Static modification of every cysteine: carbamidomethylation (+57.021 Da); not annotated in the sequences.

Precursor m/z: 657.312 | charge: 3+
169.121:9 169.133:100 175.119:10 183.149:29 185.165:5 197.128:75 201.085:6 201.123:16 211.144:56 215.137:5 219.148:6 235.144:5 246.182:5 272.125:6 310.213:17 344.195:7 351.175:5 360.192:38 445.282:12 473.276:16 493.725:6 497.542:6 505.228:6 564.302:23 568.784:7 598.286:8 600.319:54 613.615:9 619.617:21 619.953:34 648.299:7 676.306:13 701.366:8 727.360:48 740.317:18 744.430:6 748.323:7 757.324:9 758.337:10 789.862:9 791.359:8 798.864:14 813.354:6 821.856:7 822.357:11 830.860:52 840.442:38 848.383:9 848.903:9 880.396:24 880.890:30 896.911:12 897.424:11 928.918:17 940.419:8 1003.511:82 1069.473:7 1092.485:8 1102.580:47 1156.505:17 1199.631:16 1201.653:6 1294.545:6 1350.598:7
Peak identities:
mz,ion
183.149,a2
211.144,b2
310.213,b3
344.195,int PVF
619.617,y16+++
619.953,y16+++ iso1
740.317,y6
748.323,y13-H2O++
757.324,y13++
798.864,y14-CH4SO++
821.856,y14-H2O++
822.357,y14-NH3++
830.860,y14++
880.396,y15++
880.890,y15++ iso1
928.918,y16++
940.419,y8
1069.473,y9
1156.505,y10
1350.598,y12
Leading candidate: IPVFYGHSESISM[+15.9949]ETEK
Assignment confidence: 99%
Runners-up: none found
Bond coverage: 9 of 16 | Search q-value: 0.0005 | Taxon: Aquifex aeolicus | Measured neutral mass: 1968.914 Da

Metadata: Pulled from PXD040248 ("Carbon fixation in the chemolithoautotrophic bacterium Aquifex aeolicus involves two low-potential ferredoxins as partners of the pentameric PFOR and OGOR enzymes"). The biological material was derived from Aquifex aeolicus. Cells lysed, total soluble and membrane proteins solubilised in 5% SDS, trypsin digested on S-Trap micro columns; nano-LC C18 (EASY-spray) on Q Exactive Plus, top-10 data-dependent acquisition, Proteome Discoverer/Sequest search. Enzyme used for proteolysis: trypsin. The experiment used HCD for fragmentation.